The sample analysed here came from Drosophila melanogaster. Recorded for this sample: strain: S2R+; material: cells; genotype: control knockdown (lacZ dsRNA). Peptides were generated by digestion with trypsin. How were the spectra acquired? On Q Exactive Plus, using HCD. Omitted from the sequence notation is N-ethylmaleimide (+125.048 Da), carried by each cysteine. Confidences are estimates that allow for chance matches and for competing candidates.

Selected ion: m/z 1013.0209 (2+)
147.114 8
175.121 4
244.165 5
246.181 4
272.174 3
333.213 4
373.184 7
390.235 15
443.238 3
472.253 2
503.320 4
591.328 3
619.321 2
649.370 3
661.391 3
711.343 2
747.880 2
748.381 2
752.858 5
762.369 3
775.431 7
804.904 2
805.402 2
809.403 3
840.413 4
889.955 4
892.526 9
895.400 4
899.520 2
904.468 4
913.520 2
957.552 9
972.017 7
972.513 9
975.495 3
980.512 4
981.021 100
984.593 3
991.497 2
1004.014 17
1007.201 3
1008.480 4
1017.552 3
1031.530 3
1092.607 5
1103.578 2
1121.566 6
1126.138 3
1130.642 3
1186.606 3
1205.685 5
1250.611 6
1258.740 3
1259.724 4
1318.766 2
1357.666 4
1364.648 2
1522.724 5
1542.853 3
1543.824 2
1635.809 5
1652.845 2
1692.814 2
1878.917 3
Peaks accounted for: 147.114: y1 +K; 246.181: y2 +V; 333.213: y3 +S; 390.235: y4 +G; 503.320: y5 +I; 661.391: y7 +GT; 775.431: y8 +N; 904.468: y9 +E; 1017.552: y10 +L; 1130.642: y11 +L; 1652.845: y15; 373.184: b3 +RTD; 472.253: b4 +V; 619.321: b5 +F; 895.400: b7 +M(ox)E; 1008.480: b8 +L; 1121.566: b9 +L; 1250.611: b10 +E; 1364.648: b11 +N; 711.343: b12++ +G; 1522.724: b13 +T; 1635.809: b14 +I; 1692.814: b15 +G; 1878.917: b17 +SV; 1186.606: b10-CH4SO; 752.858: b13-H2O++; 809.403: b14-H2O++; 591.328: a5; 981.021: precursor-CH4SO++; 1004.014: precursor-H2O++
Shortlist:
1) RTDVFM(ox)ELLENGTIGSVK [high, 99%]
Elemental formula: C87H145N23O30S; Precursor mass error: +1.2 ppm; Explained intensity: 65%; Backbone bonds with an ion: 14 of 17; Protein's organism: Drosophila melanogaster; Residues the ladder does not order: R1-D3, M6-E7